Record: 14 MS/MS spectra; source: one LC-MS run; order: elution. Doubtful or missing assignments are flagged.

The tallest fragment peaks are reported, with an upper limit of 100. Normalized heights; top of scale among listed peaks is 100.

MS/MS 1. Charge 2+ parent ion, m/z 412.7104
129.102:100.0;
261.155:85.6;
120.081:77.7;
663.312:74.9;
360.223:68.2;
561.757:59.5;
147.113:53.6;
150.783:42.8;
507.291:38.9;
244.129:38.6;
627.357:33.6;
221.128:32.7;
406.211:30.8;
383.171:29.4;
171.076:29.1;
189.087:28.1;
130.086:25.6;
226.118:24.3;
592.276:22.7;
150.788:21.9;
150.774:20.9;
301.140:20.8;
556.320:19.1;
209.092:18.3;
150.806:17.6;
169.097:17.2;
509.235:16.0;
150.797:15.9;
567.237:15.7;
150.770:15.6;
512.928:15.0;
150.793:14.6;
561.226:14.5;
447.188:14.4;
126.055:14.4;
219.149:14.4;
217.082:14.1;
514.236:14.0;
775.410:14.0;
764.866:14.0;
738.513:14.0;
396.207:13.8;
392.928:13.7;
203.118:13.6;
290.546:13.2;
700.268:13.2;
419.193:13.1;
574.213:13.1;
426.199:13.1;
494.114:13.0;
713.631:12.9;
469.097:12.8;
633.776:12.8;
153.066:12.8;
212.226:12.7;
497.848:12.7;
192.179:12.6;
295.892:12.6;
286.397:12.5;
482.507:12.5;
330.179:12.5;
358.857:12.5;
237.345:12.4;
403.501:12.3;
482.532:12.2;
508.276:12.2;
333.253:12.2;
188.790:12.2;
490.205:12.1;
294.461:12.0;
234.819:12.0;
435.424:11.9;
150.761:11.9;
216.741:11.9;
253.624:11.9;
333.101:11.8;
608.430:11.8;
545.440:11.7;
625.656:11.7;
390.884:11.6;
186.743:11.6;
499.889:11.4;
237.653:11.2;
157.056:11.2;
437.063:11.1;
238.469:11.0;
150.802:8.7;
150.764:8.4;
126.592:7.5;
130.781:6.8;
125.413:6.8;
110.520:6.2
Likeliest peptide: ESTFVNK
Estimated confidence: fairly high
Alternatives: nothing close
Molecular formula: C36H57N9O13 | Theoretical neutral mass: 823.4076 Da | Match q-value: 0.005 | Protein match: Uncharacterized protein (CHLRE_03g146487v5, A8J2W2) | Residues: 114-120 | Residues whose order the peaks leave open: E1-S2
Identified fragments: 129.102: y1-H2O, 261.155: y2, 120.081: immonium F, 360.223: y3, 147.113: y1, 507.291: y4, 244.129: y2-NH3, 189.087: a2, 130.086: y1-NH3, 447.188: b4-H2O, 217.082: b2

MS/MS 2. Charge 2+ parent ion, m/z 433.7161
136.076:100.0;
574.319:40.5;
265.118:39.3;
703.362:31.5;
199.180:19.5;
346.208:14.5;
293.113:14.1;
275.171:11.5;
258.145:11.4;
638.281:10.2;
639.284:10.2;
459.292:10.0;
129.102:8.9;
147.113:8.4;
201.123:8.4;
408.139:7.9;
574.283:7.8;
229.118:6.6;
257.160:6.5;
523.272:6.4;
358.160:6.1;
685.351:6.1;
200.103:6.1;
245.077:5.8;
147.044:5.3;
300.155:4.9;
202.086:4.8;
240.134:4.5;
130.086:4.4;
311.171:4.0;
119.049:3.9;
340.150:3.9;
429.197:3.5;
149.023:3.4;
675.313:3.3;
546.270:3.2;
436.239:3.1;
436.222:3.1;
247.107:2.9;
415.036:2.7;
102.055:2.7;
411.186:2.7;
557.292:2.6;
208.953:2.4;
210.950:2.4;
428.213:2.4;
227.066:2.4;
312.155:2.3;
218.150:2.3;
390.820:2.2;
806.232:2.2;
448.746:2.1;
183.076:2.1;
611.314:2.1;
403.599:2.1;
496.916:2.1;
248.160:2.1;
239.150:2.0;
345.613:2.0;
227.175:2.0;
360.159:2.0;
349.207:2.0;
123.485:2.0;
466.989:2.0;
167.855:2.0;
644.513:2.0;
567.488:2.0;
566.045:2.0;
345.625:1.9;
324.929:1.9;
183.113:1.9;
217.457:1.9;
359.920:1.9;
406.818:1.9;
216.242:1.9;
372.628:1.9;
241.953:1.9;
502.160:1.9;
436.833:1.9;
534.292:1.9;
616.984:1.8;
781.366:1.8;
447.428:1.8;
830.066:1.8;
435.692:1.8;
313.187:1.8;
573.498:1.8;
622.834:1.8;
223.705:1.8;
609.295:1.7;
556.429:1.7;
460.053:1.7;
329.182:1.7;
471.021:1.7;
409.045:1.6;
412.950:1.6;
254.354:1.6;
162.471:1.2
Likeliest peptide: unidentified

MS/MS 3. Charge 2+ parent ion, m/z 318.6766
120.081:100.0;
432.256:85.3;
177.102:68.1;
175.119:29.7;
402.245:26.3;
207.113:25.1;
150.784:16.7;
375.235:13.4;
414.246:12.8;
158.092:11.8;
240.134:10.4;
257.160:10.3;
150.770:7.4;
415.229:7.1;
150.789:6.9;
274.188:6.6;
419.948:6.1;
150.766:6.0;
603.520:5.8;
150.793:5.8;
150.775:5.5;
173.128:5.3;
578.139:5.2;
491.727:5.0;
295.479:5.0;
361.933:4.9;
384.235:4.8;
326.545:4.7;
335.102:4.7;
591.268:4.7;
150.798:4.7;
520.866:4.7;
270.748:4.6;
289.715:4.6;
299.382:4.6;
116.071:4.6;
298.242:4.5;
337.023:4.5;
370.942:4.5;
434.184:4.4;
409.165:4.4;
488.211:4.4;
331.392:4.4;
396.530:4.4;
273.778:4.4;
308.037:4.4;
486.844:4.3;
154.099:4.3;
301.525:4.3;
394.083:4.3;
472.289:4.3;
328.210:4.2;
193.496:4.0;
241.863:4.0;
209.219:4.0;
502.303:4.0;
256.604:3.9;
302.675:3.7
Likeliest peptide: none found

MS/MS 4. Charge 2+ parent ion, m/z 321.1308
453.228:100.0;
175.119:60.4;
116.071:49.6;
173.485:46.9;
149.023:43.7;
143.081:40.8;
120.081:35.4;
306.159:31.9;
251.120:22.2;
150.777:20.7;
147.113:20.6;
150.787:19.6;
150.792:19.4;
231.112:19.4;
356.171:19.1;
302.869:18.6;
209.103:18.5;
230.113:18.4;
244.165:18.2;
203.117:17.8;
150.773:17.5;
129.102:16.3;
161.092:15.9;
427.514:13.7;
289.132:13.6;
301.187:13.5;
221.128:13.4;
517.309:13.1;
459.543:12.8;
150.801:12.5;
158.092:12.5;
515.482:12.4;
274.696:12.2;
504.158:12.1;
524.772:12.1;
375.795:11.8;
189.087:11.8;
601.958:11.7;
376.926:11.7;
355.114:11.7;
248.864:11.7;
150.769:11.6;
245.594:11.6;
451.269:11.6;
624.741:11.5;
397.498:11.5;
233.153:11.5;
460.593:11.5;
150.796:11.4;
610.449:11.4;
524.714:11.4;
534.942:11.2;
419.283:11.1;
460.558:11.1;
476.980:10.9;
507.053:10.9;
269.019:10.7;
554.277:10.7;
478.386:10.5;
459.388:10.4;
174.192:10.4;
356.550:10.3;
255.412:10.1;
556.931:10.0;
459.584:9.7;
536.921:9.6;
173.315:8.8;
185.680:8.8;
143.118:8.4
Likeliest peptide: no confident match

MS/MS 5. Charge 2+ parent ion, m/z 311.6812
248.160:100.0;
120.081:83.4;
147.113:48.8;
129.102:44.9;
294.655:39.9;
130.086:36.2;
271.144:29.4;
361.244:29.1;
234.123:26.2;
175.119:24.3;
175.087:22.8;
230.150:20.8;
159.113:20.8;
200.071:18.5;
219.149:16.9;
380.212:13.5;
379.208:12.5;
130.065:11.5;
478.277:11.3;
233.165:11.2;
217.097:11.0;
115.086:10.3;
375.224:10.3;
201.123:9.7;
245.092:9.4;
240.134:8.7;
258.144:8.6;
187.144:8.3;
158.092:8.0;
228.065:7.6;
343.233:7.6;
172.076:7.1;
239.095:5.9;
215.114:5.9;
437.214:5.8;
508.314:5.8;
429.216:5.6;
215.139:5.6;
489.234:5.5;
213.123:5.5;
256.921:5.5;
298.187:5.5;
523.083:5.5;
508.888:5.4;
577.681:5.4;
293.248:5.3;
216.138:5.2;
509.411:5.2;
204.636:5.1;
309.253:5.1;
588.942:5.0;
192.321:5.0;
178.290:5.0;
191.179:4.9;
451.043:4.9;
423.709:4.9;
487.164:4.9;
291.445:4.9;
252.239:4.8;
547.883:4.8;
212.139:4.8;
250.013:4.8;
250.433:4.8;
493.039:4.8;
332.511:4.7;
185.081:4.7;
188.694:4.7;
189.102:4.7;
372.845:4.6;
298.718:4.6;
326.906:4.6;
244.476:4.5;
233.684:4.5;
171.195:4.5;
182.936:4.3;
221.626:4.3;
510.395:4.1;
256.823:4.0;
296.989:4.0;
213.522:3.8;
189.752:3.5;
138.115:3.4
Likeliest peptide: none found

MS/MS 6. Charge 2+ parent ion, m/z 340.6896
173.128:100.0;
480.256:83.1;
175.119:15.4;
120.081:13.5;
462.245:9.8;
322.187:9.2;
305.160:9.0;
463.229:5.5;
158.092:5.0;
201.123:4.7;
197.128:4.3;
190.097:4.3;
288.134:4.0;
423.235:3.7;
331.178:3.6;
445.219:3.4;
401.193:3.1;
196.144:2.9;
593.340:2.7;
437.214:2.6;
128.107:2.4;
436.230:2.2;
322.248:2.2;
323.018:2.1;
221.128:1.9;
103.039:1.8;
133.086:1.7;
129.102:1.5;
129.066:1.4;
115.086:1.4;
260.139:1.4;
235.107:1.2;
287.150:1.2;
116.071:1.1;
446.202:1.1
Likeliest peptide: unidentified

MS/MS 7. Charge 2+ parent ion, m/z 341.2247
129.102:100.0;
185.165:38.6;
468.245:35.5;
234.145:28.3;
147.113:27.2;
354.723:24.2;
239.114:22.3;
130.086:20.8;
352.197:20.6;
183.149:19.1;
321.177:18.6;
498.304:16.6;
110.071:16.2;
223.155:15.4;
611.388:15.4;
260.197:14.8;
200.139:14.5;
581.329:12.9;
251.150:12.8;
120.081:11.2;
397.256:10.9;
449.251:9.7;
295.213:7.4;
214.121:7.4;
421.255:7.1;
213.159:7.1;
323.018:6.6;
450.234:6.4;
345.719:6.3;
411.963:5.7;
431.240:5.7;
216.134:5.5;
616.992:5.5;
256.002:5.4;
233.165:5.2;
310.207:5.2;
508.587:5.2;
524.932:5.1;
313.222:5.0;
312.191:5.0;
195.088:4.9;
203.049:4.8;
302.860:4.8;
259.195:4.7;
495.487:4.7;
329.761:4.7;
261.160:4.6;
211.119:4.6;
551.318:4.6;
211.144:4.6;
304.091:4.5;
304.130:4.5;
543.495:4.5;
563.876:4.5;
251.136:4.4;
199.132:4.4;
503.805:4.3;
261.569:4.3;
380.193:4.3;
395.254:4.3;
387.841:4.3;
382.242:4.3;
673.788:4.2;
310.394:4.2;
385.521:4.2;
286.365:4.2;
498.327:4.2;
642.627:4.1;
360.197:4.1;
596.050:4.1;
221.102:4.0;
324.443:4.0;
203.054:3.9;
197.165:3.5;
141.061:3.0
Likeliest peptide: not identified

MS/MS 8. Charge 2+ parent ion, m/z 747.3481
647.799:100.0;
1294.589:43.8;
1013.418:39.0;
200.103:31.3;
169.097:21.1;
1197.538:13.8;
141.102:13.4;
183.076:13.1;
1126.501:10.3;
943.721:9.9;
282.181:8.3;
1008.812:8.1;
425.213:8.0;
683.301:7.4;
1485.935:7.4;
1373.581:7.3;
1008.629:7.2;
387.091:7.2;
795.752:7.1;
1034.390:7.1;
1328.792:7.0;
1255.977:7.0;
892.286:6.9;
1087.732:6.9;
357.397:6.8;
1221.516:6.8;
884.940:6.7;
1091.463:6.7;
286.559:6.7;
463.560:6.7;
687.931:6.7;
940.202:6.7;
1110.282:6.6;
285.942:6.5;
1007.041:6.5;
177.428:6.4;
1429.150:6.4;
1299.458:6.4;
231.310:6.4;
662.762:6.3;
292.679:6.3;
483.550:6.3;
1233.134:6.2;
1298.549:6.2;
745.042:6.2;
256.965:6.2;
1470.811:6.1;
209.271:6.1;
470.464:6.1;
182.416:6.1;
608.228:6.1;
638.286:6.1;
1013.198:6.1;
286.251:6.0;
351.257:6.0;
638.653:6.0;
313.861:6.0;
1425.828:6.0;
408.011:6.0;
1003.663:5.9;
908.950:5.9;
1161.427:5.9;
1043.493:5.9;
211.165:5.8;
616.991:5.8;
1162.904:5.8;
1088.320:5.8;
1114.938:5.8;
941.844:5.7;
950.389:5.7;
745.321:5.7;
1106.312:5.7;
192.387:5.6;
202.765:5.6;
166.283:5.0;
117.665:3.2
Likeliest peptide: no reliable match

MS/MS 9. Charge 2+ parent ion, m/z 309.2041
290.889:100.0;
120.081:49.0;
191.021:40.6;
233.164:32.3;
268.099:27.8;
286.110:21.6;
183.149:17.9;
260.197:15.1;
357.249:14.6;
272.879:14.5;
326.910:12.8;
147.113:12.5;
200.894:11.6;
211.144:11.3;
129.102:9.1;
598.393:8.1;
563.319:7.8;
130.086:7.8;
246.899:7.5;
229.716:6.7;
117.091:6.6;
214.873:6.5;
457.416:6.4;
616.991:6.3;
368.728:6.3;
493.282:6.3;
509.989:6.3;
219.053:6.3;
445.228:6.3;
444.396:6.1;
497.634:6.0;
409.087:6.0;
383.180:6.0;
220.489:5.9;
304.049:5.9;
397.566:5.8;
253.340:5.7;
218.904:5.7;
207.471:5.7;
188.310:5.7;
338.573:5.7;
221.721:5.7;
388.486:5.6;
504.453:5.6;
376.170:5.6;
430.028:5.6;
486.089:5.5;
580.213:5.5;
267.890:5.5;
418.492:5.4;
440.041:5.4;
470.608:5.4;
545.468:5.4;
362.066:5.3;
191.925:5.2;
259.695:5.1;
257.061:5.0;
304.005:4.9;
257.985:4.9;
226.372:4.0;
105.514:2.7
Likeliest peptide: unidentified

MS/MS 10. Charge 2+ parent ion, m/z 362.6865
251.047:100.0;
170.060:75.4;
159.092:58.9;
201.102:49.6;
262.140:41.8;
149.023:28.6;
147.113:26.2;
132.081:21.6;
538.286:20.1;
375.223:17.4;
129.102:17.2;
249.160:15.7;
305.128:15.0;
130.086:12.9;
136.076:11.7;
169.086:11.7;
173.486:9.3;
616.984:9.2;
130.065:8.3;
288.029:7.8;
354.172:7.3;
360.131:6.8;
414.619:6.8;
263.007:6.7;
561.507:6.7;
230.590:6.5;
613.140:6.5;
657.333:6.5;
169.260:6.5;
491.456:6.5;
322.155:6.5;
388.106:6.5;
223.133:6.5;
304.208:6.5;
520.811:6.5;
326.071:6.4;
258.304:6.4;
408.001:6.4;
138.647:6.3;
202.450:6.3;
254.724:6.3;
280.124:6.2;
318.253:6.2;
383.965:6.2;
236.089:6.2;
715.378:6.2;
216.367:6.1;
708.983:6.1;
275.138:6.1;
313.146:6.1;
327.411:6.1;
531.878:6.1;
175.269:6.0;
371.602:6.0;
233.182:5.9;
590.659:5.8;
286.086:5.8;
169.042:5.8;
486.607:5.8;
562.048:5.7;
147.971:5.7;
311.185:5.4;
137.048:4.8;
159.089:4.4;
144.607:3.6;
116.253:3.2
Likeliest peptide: no reliable match

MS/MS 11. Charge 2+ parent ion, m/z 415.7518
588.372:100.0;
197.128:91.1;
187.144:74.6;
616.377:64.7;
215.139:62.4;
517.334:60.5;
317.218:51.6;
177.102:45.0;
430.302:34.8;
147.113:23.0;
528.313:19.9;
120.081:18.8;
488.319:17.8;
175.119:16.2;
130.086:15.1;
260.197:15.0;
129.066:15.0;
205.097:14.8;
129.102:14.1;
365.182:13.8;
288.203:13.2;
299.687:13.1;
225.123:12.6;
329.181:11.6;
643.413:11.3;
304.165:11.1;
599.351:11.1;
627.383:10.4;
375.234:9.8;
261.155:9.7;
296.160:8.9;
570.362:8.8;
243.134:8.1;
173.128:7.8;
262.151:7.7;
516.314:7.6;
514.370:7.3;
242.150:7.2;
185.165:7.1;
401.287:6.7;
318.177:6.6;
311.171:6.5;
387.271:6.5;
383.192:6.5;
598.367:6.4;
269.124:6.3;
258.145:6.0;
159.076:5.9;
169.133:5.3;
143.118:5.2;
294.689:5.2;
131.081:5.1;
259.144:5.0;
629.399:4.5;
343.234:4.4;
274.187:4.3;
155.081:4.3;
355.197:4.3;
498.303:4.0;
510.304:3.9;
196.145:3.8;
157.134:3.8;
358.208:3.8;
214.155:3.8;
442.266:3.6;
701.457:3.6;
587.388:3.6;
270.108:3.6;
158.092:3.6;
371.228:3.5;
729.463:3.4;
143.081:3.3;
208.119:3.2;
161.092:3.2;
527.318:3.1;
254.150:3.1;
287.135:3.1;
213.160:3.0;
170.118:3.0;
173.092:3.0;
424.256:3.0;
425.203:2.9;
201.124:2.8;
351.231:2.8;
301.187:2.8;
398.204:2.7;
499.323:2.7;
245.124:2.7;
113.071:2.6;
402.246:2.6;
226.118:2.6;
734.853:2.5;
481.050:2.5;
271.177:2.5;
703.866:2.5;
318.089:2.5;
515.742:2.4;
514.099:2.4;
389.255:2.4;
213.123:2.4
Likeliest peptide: EIASIGLK
Estimated confidence: high
Alternatives: nothing close
Molecular formula: C37H67N9O12 | Theoretical neutral mass: 829.4909 Da | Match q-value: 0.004 | Protein match: TATA-binding protein interacting (TIP20) domain-containing protein (CHLRE_03g177053v5, A0A2K3DXH4) | Residues: 121-128 | Residues whose order the peaks leave open: none
Identified fragments: 588.372: y6, 215.139: a2, 517.334: y5, 317.218: y3, 430.302: y4, 147.113: y1, 130.086: y1-NH3, 260.197: y2, 129.102: y1-H2O, 225.123: b2-H2O, 329.181: int. ASIG, 296.160: b3-H2O, 570.362: y6-H2O, 243.134: b2, 383.192: b4-H2O, 258.145: int. SIG, 294.689: y6++, 701.457: y7, 371.228: int. SIGL, 351.231: y7++, 499.323: y5-H2O

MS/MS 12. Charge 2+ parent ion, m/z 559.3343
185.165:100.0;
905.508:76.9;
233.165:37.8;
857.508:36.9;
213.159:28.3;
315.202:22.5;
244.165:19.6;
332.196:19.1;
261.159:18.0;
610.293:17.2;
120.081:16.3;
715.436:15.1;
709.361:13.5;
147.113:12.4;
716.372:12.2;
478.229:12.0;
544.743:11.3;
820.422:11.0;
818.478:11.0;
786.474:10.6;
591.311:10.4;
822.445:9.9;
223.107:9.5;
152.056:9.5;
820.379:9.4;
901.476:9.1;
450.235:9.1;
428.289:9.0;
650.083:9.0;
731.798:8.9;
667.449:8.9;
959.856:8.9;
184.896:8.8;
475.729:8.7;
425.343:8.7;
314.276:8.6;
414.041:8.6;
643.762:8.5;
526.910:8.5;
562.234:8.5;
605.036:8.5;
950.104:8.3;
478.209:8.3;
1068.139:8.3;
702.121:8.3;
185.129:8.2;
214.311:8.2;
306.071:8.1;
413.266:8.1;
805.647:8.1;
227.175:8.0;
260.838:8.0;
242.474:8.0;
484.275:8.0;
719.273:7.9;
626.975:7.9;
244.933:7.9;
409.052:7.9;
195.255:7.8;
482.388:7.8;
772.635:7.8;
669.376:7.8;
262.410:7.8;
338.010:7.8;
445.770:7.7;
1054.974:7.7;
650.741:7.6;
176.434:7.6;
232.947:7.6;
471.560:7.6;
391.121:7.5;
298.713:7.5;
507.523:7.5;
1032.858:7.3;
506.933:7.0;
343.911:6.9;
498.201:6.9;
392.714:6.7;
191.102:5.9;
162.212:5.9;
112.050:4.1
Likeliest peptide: VISYNILAPK
Estimated confidence: fairly high
Alternatives: nothing close
Molecular formula: C53H88N12O14 | Theoretical neutral mass: 1116.6543 Da | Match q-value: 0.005 | Protein match: Endonuclease/exonuclease/phosphatase domain-containing protein (CHLRE_01g018850v5, A0A2K3E5X8) | Residues: 25-34 | Residues whose order the peaks leave open: V1-I2, Y4-I6
Identified fragments: 185.165: a2, 905.508: y8, 213.159: b2, 315.202: y3, 244.165: y2, 147.113: y1, 478.229: int. ISYN, 818.478: y7, 428.289: y4

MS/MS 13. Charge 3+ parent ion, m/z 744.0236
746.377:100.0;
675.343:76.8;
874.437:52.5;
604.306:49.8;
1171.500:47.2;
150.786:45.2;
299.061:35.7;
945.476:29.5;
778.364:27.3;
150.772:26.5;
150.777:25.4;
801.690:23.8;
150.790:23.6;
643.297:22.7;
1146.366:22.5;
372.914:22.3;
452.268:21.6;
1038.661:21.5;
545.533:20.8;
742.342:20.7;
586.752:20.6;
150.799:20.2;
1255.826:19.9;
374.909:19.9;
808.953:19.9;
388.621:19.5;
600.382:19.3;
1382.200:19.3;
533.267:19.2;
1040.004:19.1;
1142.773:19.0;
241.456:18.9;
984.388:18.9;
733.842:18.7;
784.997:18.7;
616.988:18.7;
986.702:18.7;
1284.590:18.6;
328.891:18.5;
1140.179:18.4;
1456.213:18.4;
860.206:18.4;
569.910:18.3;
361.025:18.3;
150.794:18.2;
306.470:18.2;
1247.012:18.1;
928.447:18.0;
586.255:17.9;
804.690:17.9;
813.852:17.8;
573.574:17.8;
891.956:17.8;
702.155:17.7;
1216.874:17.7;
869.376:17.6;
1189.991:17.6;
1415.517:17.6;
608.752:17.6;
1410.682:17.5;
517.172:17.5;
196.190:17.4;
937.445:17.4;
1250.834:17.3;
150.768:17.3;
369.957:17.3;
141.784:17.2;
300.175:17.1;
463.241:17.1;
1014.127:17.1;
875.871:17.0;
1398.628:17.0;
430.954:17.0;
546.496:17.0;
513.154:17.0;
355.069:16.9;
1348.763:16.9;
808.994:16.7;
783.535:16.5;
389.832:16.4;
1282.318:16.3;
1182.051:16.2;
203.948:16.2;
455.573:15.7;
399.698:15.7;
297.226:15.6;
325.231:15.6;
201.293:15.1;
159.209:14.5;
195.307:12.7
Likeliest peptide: not identified

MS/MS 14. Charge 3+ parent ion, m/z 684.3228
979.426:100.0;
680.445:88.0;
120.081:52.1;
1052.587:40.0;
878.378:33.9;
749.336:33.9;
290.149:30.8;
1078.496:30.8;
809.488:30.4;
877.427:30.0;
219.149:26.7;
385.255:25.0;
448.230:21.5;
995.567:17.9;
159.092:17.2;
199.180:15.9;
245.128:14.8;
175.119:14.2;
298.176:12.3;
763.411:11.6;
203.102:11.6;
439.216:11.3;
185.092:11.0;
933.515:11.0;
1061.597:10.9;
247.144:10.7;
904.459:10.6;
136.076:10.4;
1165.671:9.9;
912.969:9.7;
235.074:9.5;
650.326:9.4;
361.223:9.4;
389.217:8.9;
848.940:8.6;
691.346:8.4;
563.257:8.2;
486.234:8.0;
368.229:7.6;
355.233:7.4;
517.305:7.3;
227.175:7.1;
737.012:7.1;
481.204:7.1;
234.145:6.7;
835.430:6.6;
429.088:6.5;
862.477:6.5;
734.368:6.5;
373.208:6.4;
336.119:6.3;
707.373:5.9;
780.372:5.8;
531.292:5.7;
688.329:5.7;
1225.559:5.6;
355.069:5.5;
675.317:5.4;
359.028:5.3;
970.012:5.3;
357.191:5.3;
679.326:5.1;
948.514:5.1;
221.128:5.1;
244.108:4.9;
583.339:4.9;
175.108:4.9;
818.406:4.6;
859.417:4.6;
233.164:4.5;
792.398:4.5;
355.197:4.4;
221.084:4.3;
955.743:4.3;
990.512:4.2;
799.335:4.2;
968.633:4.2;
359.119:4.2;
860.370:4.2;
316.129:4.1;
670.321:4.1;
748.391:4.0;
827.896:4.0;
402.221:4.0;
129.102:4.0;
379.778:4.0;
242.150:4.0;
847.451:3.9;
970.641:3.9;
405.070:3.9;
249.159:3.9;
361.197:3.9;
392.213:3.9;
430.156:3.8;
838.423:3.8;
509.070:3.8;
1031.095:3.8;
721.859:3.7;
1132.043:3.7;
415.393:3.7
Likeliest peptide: no confident match
Some peaks fit a peptide that may have been co-isolated: TTLGWEPVVPLR (2+, m/z 684.39): 175.119: y1, 203.102: b2, 373.208: b4, 385.255: y3, 680.445: y6, 688.329: b6, 809.488: y7, 995.567: y8, 1052.587: y9, 1165.671: y10

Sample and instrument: Source organism: Chlamydomonas reinhardtii. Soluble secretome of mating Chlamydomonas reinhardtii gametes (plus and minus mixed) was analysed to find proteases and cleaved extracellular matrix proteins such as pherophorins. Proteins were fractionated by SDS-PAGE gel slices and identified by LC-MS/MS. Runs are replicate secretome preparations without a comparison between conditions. Sample conditions: material: soluble secretome of mating gametes; extract: SDS-PAGE gel slice, tryptic digest. The proteins underwent trypsin digestion. The data come from Orbitrap Fusion.